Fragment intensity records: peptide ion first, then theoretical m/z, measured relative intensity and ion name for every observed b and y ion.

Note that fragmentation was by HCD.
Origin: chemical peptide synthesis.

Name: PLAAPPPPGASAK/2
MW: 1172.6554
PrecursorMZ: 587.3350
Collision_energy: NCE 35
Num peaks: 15
147.1128 18 y1
211.1441 47 b2
218.1499 5 y2
282.1812 77 b3
314.1767 3 y7²⁺
353.2183 27 b4
362.7030 8 y8²⁺
411.2294 23 y9²⁺
450.2711 6 b5
530.2933 6 y6
627.3461 44 y7
724.3988 43 y8
821.4516 100 y9
892.4887 10 y10
963.5258 13 y11

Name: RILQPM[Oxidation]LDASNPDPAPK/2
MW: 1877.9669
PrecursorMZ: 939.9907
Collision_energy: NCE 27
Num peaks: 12
147.1128 4 y1
244.1656 62 y2
315.2027 4 y3
383.2765 2 b3
412.2554 100 y4
511.3351 11 b4
624.3351 8 y6
896.4472 9 y9
983.5342 10 b8
1255.6464 12 b11
1467.7261 54 b13
1635.8159 12 b15

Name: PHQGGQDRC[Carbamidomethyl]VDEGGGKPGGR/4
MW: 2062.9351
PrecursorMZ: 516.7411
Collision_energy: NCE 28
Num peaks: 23
193.6110 11 y4²⁺
235.1190 54 b2
289.1619 2 y3
314.6799 3 y7²⁺
343.1906 24 y8²⁺
363.1775 6 b3
386.2146 54 y4
407.7119 13 y9²⁺
548.9218 4 y16³⁺
560.2499 5 b16³⁺
567.9289 37 y17³⁺
568.2567 31 b10²⁺
571.3311 3 y6
605.2791 27 b6
610.6151 100 y18³⁺
611.6080 25 b18³⁺
625.7702 13 b11²⁺
656.3014 25 y19³⁺
690.2915 13 b12²⁺
718.8022 4 b13²⁺
747.3129 14 b14²⁺
775.8237 32 b15²⁺
839.8712 6 b16²⁺